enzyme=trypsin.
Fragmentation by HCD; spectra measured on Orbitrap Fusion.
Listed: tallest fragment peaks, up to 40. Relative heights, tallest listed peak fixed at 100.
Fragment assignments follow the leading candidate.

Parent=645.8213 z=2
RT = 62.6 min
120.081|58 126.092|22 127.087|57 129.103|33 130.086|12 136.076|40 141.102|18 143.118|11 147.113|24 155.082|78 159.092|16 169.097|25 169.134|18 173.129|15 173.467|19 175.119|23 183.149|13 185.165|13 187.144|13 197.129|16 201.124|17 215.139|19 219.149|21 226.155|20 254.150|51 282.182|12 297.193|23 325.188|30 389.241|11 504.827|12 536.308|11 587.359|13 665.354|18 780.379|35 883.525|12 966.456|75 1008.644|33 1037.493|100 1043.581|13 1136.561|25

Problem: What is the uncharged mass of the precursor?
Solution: Result 1289.628 Da; calc: (m/z − 1.00728) × 2.

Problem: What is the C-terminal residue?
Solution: Lysine, symbol K.

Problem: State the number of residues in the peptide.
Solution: A total of 11 residues.

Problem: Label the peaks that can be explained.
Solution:
y1 +K 147.113
y3 +LE 389.241
y4 +F 536.308
y5 +E 665.354
y6 +D 780.379
y7 +W 966.456
y8 +A 1037.493
y9 +V 1136.561
b2 +GP 155.082
b3 +V 254.150
b4 +A 325.188
y1-H2O 129.103
y1-NH3 130.086
a2 127.087
a3 226.155
a4 297.193
internal PV-CO 169.134
internal PV 197.129
imm. F 120.081
imm. W 159.092

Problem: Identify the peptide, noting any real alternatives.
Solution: GPVAWDEFLEK - secure

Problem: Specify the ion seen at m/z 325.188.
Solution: The ion b4 gives the peak at m/z 325.188; it corresponds to the first 4 residues (GPVA), charge 1+.

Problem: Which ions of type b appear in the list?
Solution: b2, b3 and b4.

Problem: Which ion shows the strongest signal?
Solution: You are looking at y8 at m/z 1037.493, which corresponds to the last 8 residues (AWDEFLEK), charge 1+.